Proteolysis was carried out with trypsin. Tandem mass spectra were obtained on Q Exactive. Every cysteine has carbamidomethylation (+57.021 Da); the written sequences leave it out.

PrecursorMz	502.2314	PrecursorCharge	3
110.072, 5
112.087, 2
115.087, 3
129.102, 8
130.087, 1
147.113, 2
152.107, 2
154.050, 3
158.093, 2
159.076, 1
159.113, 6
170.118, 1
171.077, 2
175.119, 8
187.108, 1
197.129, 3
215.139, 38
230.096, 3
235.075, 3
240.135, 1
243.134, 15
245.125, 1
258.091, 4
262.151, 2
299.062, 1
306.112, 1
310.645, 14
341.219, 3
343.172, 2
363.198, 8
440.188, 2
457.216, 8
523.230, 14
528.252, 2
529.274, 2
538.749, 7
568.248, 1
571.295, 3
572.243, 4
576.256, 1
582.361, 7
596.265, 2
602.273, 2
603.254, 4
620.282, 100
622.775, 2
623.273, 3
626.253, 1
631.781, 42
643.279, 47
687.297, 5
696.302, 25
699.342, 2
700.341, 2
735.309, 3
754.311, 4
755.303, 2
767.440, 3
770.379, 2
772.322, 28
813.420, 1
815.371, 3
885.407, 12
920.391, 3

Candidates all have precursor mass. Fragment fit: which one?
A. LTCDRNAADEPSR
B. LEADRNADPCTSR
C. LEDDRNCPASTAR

B, i.e. LEADRNADPCTSR.

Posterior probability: 0.99
Ions assigned: 112.087 immonium R-NH3; 158.093 y1-NH3; 175.119 y1; 215.139 a2; 230.096 internal PC-CO; 243.134 b2; 245.125 y2-NH3; 258.091 internal PC; 262.151 y2; 310.645 y5 2+; 343.172 internal ADR; 363.198 y3; 457.216 internal ADRN; 523.230 y4; 538.749 y9 2+; 596.265 y10 2+; 602.273 y5-H2O; 603.254 y5-NH3; 620.282 y5; 622.775 y11-H2O 2+; 623.273 y11-NH3 2+; 631.781 y11 2+; 687.297 y12-H2O 2+; 696.302 y12 2+; 699.342 b6; 735.309 y6; 770.379 b7; 885.407 b8; 920.391 y8